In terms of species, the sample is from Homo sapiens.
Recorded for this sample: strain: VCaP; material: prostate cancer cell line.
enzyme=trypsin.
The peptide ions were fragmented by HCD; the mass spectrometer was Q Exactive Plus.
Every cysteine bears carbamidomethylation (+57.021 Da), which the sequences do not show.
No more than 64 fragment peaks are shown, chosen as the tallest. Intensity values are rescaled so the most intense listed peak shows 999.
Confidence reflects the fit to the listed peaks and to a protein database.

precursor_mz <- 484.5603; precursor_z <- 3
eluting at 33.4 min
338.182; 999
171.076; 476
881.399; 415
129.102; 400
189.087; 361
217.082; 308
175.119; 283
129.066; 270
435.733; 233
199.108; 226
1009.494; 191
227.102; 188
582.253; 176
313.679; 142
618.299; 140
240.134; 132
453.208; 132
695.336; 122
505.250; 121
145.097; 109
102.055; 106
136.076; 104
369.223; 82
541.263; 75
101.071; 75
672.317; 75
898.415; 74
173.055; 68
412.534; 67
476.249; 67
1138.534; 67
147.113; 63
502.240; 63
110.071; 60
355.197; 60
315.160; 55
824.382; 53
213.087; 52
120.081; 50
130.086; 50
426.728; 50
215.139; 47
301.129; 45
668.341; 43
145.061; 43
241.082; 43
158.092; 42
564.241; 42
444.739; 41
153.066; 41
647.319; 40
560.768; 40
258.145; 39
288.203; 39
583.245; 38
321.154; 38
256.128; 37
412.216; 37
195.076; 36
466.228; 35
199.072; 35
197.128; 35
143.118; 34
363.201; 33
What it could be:
#1 TDPEKGEIEDYR (99%)
Chemical formula: C61H94N16O25; Monoisotopic mass: 1450.6576 Da; Matched intensity: 60%; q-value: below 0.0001; Protein: Polyribonucleotide nucleotidyltransferase 1, mitochondrial (PNPT1, Q8TCS8); Location: 517-528; Species: Homo sapiens; Order not shown by the fragments: T1-D2
Matched peaks: immonium E (102.055) | immonium Y (136.076) | y1-NH3+ (158.092) | y1+ (175.119) | a2+ (189.087) | b2-H2O+ (199.072) | PE-CO internal (199.108) | DP internal (213.087) | b2+ (217.082) | PE internal (227.102) | EK-H2O internal (240.134) | EK internal (258.145) | y2-NH3+ (321.154) | y2+ (338.182) | PEK internal (355.197) | PEKG internal (412.216) | y10+++ (412.534) | y3+ (453.208) | y8++ (505.250) | PEKGE internal (541.263) | y9-H2O++ (560.768) | y4-H2O+ (564.241) | y4+ (582.253) | y10++ (618.299) | y5+ (695.336) | y6+ (824.382) | y7+ (881.399) | y8+ (1009.494) | y9+ (1138.534)